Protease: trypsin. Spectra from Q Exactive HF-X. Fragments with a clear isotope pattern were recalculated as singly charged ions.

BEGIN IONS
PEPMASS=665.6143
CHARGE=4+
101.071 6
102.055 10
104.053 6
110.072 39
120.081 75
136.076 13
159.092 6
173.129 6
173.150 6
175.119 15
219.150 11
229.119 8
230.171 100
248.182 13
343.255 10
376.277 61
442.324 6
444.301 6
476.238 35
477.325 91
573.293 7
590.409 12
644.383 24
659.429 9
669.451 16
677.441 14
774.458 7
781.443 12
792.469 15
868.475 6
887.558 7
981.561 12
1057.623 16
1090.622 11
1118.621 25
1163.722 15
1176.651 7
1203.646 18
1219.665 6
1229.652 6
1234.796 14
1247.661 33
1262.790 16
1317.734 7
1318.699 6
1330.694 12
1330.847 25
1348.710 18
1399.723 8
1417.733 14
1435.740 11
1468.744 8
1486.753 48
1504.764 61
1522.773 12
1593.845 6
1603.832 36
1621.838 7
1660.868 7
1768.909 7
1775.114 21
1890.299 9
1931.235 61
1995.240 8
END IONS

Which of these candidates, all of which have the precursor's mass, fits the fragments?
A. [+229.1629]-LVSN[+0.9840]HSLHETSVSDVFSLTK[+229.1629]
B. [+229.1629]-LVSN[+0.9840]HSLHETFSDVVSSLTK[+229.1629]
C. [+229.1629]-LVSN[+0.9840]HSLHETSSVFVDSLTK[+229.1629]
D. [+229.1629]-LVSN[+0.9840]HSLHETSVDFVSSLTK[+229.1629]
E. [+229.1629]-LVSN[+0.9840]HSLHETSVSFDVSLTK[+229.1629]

[+229.1629]-LVSN[+0.9840]HSLHETSSVFVDSLTK[+229.1629], listed as C. Looking at matched b and y ions, we get 15 for A, 13 for B, 18 for C, 14 for D and 16 for E.

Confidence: 0.98
Annotation: cleaved tag = 230.171, y2 = 477.325, imm F = 120.081, y1 = 376.277, b12-H2O = 1504.764, imm H = 110.072, b13-H2O = 1603.832, b9 = 1247.661, b8 = 1118.621, b4 = 644.383, b10 = 1348.710, y5 = 792.469, y4 = 677.441, b11-H2O = 1417.733, b10-H2O = 1330.694, y3 = 590.409, b12 = 1522.773, b7 = 981.561, b5 = 781.443, a8 = 1090.622, b11 = 1435.740, imm E = 102.055, b1 = 343.255, y4-H2O = 659.429, y5-H2O = 774.458, y13-H2O = 1660.868, b14 = 1768.909, b13 = 1621.838, a13 = 1593.845, b9-H2O = 1229.652, b2 = 442.324, a9 = 1219.665, b6 = 868.475